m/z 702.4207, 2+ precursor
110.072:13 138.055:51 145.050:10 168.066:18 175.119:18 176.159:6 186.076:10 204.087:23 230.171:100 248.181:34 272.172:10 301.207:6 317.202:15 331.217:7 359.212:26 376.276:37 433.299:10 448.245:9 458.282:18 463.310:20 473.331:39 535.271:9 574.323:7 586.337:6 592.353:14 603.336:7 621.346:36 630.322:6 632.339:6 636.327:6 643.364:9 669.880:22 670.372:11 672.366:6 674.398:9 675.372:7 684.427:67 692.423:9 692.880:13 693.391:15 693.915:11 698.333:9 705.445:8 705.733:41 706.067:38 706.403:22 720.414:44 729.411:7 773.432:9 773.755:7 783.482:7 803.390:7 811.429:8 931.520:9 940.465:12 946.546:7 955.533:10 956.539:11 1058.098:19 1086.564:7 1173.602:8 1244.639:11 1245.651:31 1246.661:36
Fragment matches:
376.276,y(1)
473.331,y(2)
684.427,y(4)
783.482,y(5)
946.546,y(6)
359.212,b(1)
458.282,b(2)
621.346,b(3)
720.414,b(4)
931.520,b(6)
603.336,b(3)-H2O
331.217,a(1)
692.423,a(4)
693.915,p-NH3 2+
230.171,tag ion
Best candidate: [+229.1629]-EVYVPNPK[+229.1629] (99%)
Theoretical neutral mass: 1402.8226 Da | Precursor error: +3.0 ppm | Matched intensity: 38% | From protein: Large ribosomal subunit protein bL27m (Mrpl27, A6HI62) | Location: 102-109 | Taxon: Rattus norvegicus | Neutral mass: 1402.827 Da

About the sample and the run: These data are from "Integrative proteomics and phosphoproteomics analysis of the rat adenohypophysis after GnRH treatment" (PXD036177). Origin (species): Rattus norvegicus. Recorded for this sample: material: adenohypophysis; multiplexed conditions: negative control and GnRH (gonadorelin) treated. Cleavage enzyme: trypsin. These are HCD spectra acquired on Q Exactive HF.